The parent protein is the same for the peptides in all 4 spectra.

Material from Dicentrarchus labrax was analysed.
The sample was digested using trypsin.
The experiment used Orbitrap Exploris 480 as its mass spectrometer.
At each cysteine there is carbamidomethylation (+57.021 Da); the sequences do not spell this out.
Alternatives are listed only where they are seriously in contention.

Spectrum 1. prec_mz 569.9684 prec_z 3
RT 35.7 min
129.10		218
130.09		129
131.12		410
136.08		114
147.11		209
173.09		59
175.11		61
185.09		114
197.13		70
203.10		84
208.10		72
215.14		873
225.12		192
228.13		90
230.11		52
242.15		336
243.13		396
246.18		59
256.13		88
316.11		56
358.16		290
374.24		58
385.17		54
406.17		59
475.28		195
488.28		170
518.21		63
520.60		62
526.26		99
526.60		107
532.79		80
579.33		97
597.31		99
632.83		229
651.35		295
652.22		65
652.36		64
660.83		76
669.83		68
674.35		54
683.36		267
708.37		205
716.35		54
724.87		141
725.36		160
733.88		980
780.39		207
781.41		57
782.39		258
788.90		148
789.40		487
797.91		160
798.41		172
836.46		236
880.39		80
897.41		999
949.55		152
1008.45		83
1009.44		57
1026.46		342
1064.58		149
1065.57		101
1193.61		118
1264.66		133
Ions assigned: 129.10 = y1-H2O, 130.09 = y1-NH3, 147.11 = y1, 173.09 = int(TA), 185.09 = int(TT-H2O), 203.10 = int(TT), 225.12 = b2-NH3, 230.11 = int(QT), 242.15 = b2, 316.11 = int(AED), 475.28 = y7(2+), 532.79 = y8(2+), 579.33 = y4, 597.31 = y9(2+), 632.83 = y10(2+), 674.35 = y11-H2O(2+), 683.36 = y11(2+), 708.37 = y5, 724.87 = y12-H2O(2+), 725.36 = y12-NH3(2+), 733.88 = y12(2+), 788.90 = y13-H2O(2+), 789.40 = y13-NH3(2+), 797.91 = y13(2+), 798.41 = y13(2+) 13C, 836.46 = y6, 949.55 = y7, 1064.58 = y8, 1193.61 = y9, 1264.66 = y10
Peptide call: IQTTAEDIKERFEK, probability 99%
Probably mixed in: LEDMYNQVK (2+, m/z 570.27): 243.13 = b2, 246.18 = y2, 358.16 = b3, 374.24 = y3, 488.28 = y4, 651.35 = y5, 782.39 = y6, 897.41 = y7, 1026.46 = y8

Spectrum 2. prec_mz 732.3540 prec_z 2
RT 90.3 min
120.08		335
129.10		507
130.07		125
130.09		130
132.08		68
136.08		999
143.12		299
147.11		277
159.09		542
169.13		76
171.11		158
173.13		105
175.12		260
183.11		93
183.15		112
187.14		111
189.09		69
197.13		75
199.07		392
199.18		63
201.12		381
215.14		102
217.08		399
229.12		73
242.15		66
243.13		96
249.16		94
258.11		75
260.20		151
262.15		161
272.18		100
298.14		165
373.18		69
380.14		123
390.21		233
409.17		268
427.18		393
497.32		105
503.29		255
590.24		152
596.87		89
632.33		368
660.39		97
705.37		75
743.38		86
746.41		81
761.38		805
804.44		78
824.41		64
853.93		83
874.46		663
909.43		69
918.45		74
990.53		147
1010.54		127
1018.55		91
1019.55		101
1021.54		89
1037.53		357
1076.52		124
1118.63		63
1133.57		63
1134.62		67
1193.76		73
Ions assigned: 136.08 = Imm-Y, 175.12 = y1, 183.11 = a2, 189.09 = int(SE-CO), 199.07 = int(SE-H2O), 215.14 = int(LE-CO), 217.08 = int(SE), 242.15 = int(IQ), 243.13 = int(LE), 262.15 = y2, 298.14 = b3, 380.14 = int(SEY), 390.21 = y3, 409.17 = b4-H2O, 427.18 = b4, 503.29 = y4, 632.33 = y5, 761.38 = y6, 874.46 = y7, 1037.53 = y8
Peptide call: (pyro)-QVSEYLEEIQSR, probability 99%

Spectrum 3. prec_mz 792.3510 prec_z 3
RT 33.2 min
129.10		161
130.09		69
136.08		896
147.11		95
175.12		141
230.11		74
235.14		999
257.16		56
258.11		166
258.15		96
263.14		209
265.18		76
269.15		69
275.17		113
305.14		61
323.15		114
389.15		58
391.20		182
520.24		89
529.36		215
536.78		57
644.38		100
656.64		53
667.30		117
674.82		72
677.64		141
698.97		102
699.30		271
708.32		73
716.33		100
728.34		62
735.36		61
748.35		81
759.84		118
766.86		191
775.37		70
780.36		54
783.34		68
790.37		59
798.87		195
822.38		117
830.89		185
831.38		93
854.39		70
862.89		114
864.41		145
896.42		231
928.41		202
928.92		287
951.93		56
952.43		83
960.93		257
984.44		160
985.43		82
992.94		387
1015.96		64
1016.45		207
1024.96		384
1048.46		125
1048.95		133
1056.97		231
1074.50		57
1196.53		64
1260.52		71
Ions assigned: 136.08 = Imm-Y, 175.12 = y1, 230.11 = int(QT), 235.14 = a2, 257.16 = y2-NH3, 258.11 = int(QE), 263.14 = b2, 265.18 = y4(2+), 389.15 = int(QEM), 391.20 = b3, 520.24 = b4, 529.36 = y4, 536.78 = y9(2+), 644.38 = y5, 674.82 = y11(2+), 716.33 = y12-CH4SO(2+), 748.35 = y12(2+), 766.86 = y13-CH4SO(2+), 798.87 = y13(2+), 830.89 = y14-CH4SO(2+), 854.39 = y14-NH3(2+), 862.89 = y14(2+), 896.42 = y15-CH4SO(2+), 928.41 = y15(2+), 928.92 = y15(2+) 13C, 960.93 = y16-CH4SO(2+), 992.94 = y16(2+), 1024.96 = y17-CH4SO(2+), 1048.46 = y17-NH3(2+), 1056.97 = y17(2+)
Peptide call: YVQEMQTM(ox)M(ox)EQNADDVRVR, probability 99%

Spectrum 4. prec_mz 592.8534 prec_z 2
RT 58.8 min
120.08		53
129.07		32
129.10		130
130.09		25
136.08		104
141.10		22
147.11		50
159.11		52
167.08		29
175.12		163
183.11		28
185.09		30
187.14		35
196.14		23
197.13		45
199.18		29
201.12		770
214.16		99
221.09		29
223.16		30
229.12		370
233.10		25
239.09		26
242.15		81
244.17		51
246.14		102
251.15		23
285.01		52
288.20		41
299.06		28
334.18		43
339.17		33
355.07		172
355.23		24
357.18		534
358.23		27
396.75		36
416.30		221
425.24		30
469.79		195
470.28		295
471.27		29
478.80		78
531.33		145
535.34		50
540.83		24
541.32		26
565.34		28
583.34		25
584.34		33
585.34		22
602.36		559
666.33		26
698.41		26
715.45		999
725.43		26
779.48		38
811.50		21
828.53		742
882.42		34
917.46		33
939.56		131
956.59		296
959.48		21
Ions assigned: 175.12 = y1, 201.12 = a2, 214.16 = int(LQ-CO), 229.12 = b2, 242.15 = int(LQ), 288.20 = y2, 339.17 = b3-H2O, 355.23 = int(LQI), 357.18 = b3, 358.23 = y6(2+), 416.30 = y3, 469.79 = y8-H2O(2+), 470.28 = y8-NH3(2+), 478.80 = y8(2+), 531.33 = y4, 535.34 = y9(2+), 583.34 = b5, 584.34 = p-NH3(2+), 585.34 = y5-NH3, 602.36 = y5, 698.41 = y6-NH3, 715.45 = y6, 811.50 = y7-NH3, 828.53 = y7, 939.56 = y8-NH3, 956.59 = y8
Peptide call: DLQILADKLR, probability 99%

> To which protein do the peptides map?
Apolipoprotein Ea (apoea, A0A8C4E134).

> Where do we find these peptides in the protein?
DLQILADKLR (100-109), YVQEMQTMMEQNADDVRVR (122-140), QVSEYLEEIQSR (162-173), IQTTAEDIKERFEK (218-231).

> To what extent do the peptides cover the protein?
21%, that is 55 of 257 residues.